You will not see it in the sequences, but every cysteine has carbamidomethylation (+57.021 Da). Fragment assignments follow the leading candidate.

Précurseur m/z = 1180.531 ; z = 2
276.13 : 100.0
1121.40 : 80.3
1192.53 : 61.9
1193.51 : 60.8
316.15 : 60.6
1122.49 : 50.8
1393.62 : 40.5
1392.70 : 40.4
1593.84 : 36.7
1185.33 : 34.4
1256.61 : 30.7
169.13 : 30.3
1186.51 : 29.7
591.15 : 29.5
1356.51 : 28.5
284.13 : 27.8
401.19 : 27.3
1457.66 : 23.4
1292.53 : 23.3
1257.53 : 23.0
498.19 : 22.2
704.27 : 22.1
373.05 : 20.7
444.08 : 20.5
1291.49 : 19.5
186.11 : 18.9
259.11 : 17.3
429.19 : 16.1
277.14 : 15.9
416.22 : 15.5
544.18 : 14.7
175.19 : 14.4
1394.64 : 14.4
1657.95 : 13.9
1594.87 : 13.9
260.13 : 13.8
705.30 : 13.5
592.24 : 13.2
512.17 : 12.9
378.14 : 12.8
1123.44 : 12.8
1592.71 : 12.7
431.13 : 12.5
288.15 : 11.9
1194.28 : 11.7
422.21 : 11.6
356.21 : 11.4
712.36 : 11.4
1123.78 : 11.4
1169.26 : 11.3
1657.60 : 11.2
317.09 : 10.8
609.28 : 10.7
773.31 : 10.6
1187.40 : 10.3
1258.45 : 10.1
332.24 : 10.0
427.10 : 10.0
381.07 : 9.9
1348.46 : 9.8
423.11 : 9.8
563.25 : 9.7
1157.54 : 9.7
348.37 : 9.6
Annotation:
175.19 → y1 +R
276.13 → y2 +T
1185.33 → y10
1256.61 → y11 +A
373.05 → b3 +CDP
444.08 → b4 +A
591.15 → b5 +F
704.27 → b6 +L
259.11 → y2-NH3
427.10 → b4-NH3
773.31 → b7-H2O
1157.54 → b11-H2O
563.25 → a5
592.24 → b5 iso1
1186.51 → y10 iso1
1257.53 → y11 iso1
Interpretation: CDPAFLSITVAPENYM[Oxidation]GSDTR
Assignment confidence: 90%
Monoisotopic mass: 2359.0460 Da
Intensity explained: 28%
Cleavages seen: 8 of 20
Order taken from the database: C1-P3, S7-V10, P12-D19

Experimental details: The protease used was trypsin. Fragmentation by HCD. Expect fragment mass errors of up to 0.5 m/z.